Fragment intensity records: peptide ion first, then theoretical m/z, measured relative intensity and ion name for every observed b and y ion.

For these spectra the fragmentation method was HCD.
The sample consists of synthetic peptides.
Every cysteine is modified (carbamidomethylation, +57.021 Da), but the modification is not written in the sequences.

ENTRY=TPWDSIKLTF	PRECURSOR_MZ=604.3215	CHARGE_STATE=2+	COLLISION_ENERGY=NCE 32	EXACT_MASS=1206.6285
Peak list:
166.086/97 (y1+)
199.108/79 (b2+)
267.134/88 (y2+)
385.187/25 (b3+)
471.258/59 (b8++)
500.214/27 (b4+)
508.313/35 (y4+)
521.782/24 (b9++)
553.798/100 (y9++)
621.397/31 (y5+)
823.456/71 (y7+)
828.425/31 (b7+)
941.509/30 (b8+)
1009.535/67 (y8+)
$$$$

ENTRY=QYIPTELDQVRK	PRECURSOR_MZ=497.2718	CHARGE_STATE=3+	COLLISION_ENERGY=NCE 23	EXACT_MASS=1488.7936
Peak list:
147.113/1 (y1+)
265.674/1 (y4++)
292.129/3 (b2+)
303.214/1 (y2+)
323.188/1 (y5++)
379.730/3 (y6++)
402.282/1 (y3+)
405.213/2 (b3+)
444.251/1 (y7++)
494.775/4 (y8++)
530.341/2 (y4+)
543.301/100 (y9++)
599.843/14 (y10++)
645.368/3 (y5+)
672.351/1 (b11++)
681.375/3 (y11++)
732.356/1 (b6+)
758.452/2 (y6+)
887.495/1 (y7+)
988.542/1 (y8+)
1085.595/1 (y9+)
$$$$

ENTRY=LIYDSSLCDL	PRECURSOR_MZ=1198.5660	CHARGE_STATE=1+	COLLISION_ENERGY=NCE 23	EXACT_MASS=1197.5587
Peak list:
227.175/4 (b2+)
390.239/4 (b3+)
407.159/23 (y3+)
505.266/11 (b4+)
520.244/12 (y4+)
592.298/23 (b5+)
607.276/18 (y5+)
679.330/50 (b6+)
694.308/25 (y6+)
792.414/64 (b7+)
952.444/55 (b8+)
972.398/78 (y8+)
1067.471/100 (b9+)
1085.482/3 (y9+)
$$$$

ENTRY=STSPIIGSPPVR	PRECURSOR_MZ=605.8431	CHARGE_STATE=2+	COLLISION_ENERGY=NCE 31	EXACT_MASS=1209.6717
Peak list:
175.119/9 (y1+)
189.087/3 (b2+)
274.187/1 (y2+)
276.119/1 (b3+)
363.219/1 (y7++)
371.240/1 (y3+)
373.172/4 (b4+)
419.761/1 (y8++)
468.287/60 (y9++)
468.293/60 (y4+)
486.256/6 (b5+)
511.803/6 (y10++)
555.325/15 (y5+)
599.340/2 (b6+)
612.346/100 (y6+)
656.361/1 (b7+)
725.430/80 (y7+)
743.393/1 (b8+)
838.515/15 (y8+)
935.567/27 (y9+)
1022.599/8 (y10+)
$$$$

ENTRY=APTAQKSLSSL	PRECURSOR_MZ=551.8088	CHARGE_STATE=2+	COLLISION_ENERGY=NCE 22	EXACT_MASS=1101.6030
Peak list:
132.102/11 (y1+)
169.097/23 (b2+)
219.134/40 (y2+)
270.145/18 (b3+)
306.166/21 (y3+)
341.182/15 (b4+)
381.721/2 (y7++)
399.229/1 (b8++)
417.240/2 (y8++)
419.250/2 (y4+)
442.745/6 (b9++)
467.764/21 (y9++)
469.241/15 (b5+)
486.261/27 (b10++)
506.282/4 (y5+)
516.290/100 (y10++)
597.336/6 (b6+)
634.377/14 (y6+)
684.367/3 (b7+)
762.436/18 (y7+)
797.452/14 (b8+)
833.473/16 (y8+)
884.484/19 (b9+)
934.520/27 (y9+)
971.516/5 (b10+)
1031.573/1 (y10+)
$$$$

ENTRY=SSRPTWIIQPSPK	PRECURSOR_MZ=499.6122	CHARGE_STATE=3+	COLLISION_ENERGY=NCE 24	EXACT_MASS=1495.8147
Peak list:
147.113/28 (y1+)
244.166/27 (y2+)
331.198/9 (y3+)
335.200/15 (y6++)
358.180/15 (b6++)
414.722/32 (b7++)
428.225/6 (b4+)
428.250/69 (y4+)
471.264/20 (b8++)
529.273/10 (b5+)
556.309/36 (y5+)
669.393/100 (y6+)
715.352/84 (b6+)
782.477/23 (y7+)
828.436/68 (b7+)
941.520/14 (b8+)
$$$$

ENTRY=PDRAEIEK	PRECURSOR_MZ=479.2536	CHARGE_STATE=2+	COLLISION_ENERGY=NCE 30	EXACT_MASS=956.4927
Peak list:
147.113/65 (y1+)
213.087/11 (b2+)
276.155/19 (y2+)
285.138/11 (b5++)
341.680/10 (b6++)
373.214/23 (y6++)
389.239/13 (y3+)
406.201/21 (b7++)
440.225/3 (b4+)
569.268/67 (b5+)
682.352/55 (b6+)
811.394/100 (b7+)
860.447/3 (y7+)
$$$$

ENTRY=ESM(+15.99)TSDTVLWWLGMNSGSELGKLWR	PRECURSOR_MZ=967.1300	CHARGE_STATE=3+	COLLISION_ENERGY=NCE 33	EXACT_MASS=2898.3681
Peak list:
175.119/47 (y1+)
474.282/28 (y3+)
602.377/13 (y4+)
623.831/18 (y11++)
659.399/28 (y5+)
717.862/45 (y13++)
774.404/32 (y14++)
867.443/23 (y15++)
960.483/24 (y16++)
988.557/13 (y8+)
1045.579/29 (y9+)
1132.611/31 (y10+)
1218.112/13 (y21++)
1246.654/45 (y11+)
1377.694/19 (y12+)
1434.716/100 (y13+)
1547.800/55 (y14+)
1733.879/12 (y15+)
$$$$